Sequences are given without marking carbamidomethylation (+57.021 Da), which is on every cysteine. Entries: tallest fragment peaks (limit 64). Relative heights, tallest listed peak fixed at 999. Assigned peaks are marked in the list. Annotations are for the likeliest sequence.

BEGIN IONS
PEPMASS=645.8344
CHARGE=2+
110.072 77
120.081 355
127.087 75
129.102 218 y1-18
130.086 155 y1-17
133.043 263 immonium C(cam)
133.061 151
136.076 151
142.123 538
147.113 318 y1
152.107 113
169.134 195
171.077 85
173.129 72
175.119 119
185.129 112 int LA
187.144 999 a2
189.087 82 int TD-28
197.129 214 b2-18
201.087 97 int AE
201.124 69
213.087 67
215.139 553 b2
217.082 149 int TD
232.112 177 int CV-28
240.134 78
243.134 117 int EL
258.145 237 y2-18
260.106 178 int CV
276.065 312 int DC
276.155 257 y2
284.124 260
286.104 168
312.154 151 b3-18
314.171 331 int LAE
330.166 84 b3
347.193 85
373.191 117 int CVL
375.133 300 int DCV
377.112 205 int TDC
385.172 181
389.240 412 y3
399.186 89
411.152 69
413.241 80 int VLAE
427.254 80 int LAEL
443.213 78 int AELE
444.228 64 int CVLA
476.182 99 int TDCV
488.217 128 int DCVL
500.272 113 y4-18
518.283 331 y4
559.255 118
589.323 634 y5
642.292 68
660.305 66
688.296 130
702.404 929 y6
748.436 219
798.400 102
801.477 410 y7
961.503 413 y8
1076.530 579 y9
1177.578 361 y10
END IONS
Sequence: ITDCVLAELEK [very strong, 99%]
Modified residues: only the fixed ones; Formula: C55H95N13O20S; Calculated monoisotopic mass: 1289.6537 Da; Precursor mass error: +0.4 ppm; Cleavages seen: 10 of 10; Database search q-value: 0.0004; Measured neutral mass: 1289.654 Da; Order taken from the database: none

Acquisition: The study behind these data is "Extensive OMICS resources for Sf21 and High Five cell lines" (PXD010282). Organisms in this study: Spodoptera frugiperda and Trichoplusia ni. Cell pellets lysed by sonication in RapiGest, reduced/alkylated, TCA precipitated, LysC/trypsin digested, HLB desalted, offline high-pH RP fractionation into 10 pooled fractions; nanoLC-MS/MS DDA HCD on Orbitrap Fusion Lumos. Sample details: strain: Sf21; material: cells; extract: tryptic peptides, high pH reversed-phase prefractionated; method: MaxQuant Andromeda peak list, HCD FTMS. Proteolysis: trypsin. Where isotope peaks gave a fragment's charge, it was converted to its singly charged m/z.